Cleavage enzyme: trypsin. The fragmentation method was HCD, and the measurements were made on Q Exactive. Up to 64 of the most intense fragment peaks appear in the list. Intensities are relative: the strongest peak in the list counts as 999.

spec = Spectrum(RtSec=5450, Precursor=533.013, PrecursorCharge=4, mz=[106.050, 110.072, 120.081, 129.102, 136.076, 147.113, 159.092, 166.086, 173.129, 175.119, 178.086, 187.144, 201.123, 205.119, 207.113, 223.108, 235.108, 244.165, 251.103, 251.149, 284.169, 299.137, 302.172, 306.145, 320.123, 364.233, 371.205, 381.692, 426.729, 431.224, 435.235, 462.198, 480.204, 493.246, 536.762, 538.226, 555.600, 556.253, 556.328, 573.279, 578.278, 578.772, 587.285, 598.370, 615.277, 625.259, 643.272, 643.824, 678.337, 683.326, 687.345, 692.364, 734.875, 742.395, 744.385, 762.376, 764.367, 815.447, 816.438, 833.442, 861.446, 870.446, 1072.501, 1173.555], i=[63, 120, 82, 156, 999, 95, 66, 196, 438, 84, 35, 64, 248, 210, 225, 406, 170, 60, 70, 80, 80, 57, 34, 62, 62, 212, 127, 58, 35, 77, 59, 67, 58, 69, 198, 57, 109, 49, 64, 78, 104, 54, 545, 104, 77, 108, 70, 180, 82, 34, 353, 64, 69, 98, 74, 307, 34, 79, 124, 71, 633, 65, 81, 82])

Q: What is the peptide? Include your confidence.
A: YAASSYLSLTSDQWK[+57.0215]SHK [good]

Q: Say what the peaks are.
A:
y1 147.113
y2 284.169
y3 371.205
y4 556.328
y5 742.395
y6 870.446
y7^2 493.246
y8 1072.501
y8^2 536.762
y9 1173.555
y9^2 587.285
y10^2 643.824
y11^2 687.345
b2 235.108
b3 306.145
b5 480.204
b6 643.272
y1-H2O 129.102
y6-H2O^2 426.729
y9-H2O^2 578.278
y9-NH3^2 578.772
y11-H2O^2 678.337
y12-H2O^2 734.875
b5-H2O 462.198
b6-H2O 625.259
a2 207.113
a6 615.277
internal LS-CO 173.129
internal LS 201.123
internal SY-CO 223.108
internal SY 251.103
internal SLT 302.172
immonium H 110.072
immonium Y 136.076
immonium W 159.092

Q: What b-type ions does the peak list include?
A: b2, b3, b5 and b6.

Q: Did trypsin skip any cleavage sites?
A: Missed sites: 0.

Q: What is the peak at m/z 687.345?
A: The ion observed at m/z 687.345 is y11^2. It represents the last 11 residues (SLTSDQWKSHK), charge 2+.

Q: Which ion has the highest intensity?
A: The peak at m/z 136.076 belongs to immonium Y, i.e. the immonium ion of tyrosine.